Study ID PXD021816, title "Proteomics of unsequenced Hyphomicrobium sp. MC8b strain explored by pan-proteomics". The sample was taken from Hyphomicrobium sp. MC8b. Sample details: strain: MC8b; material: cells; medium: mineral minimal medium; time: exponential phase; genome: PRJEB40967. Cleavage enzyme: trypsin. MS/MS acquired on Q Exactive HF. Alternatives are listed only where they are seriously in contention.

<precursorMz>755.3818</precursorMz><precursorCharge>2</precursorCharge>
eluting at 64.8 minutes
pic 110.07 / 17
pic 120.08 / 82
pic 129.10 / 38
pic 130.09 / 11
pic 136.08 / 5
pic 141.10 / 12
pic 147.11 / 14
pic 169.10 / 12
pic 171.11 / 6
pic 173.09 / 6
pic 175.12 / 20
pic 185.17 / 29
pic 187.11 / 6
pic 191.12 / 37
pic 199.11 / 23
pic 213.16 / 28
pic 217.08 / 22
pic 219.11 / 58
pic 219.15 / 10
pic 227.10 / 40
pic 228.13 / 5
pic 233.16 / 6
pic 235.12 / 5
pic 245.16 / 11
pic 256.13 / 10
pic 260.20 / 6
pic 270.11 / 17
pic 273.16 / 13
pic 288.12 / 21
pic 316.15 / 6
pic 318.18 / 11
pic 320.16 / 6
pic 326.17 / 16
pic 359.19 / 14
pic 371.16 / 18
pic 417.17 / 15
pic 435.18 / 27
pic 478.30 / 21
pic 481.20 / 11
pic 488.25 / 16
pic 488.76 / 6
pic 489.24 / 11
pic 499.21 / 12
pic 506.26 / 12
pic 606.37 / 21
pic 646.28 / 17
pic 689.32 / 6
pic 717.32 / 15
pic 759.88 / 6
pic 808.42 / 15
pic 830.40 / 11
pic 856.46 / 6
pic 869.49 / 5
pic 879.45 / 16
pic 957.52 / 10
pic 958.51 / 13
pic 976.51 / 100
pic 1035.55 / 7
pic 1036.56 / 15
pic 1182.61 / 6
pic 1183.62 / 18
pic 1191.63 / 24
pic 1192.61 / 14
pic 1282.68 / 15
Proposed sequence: FATDVPSADGAFALK
Chance of being right: 0.98
Modifications: none | Error: -1.4 ppm | Explained intensity: 50% | Bonds covered: 9 of 14 | Protein: AsmA-like C-terminal region (SAMN04488557_0246, A0A1I7MU39) | Measured neutral mass: 1508.749 Da | Order taken from the database: F1-A2, S7-D9, G10-A11, F12-A13
Fragment assignments: imm F = 120.08, y1-H2O = 129.10, y1-NH3 = 130.09, y1 = 147.11, a2 = 191.12, b2 = 219.11, PSA internal = 256.13, y2 = 260.20, ATD-H2O internal = 270.11, ATD internal = 288.12, TDV internal = 316.15, b3 = 320.16, PSAD internal = 371.16, b4-H2O = 417.17, b4 = 435.18, y4 = 478.30, y10^2 = 488.76, PSADGA internal = 499.21, y6 = 606.37, y9 = 879.45, y10-H2O = 958.51, y10 = 976.51